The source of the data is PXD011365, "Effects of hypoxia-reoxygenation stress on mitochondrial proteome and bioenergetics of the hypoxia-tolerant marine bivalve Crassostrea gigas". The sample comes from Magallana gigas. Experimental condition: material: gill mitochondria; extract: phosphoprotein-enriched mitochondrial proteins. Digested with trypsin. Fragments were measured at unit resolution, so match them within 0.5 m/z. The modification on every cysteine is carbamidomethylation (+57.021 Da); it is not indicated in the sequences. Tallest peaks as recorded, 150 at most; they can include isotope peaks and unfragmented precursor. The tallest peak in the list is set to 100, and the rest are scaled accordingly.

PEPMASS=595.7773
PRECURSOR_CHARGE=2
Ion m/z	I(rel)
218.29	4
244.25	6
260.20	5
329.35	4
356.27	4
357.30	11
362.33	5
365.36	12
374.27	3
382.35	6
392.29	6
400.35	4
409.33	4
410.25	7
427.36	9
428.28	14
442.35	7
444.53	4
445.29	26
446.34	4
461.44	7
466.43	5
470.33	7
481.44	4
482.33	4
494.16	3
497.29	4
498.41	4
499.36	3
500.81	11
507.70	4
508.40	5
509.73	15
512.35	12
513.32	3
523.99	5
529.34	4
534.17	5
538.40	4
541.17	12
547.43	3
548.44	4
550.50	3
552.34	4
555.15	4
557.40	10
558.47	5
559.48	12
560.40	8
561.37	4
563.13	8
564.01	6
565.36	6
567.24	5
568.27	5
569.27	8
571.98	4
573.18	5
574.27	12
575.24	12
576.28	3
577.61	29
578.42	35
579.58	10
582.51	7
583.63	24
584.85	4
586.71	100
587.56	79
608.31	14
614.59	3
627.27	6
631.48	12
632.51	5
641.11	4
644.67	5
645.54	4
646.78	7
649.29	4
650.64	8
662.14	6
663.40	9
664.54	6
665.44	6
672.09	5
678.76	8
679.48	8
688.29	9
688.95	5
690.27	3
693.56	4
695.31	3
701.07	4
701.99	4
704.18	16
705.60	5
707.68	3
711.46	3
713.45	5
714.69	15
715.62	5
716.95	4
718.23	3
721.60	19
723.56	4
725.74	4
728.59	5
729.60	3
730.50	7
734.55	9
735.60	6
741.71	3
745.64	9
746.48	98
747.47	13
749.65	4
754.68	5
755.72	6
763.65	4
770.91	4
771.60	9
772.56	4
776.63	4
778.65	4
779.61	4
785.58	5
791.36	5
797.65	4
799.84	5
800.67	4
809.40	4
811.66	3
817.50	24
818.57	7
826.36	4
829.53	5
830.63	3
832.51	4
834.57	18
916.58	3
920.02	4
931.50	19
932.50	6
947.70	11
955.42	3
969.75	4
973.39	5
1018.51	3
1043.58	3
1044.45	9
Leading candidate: DGSNAFSFFAK
Estimated probability: 99%
PTMs: none | Chemical formula: C55H75N13O17 | Monoisotopic mass: 1189.5404 Da | Matched intensity: 31% | Cleavages seen: 7 of 10 | Order not fixed by the main ion series: D1-S3, F6-S7
Marked peaks: y2 = 218.29 | b3 = 260.20 | b4-H2O = 356.27 | y3 = 365.36 | b5-NH3 = 428.28 | b5 = 445.29 | b5+i = 446.34 | y4 = 512.35 | y4+i = 513.32 | b6-H2O = 574.27 | parent-H2O^2 = 586.71 | b7 = 679.48 | y6 = 746.48 | y6+i = 747.47 | b8-NH3 = 809.40 | y7 = 817.50 | y7+i = 818.57 | b8 = 826.36 | y8 = 931.50 | y8+i = 932.50 | b9 = 973.39 | b10 = 1044.45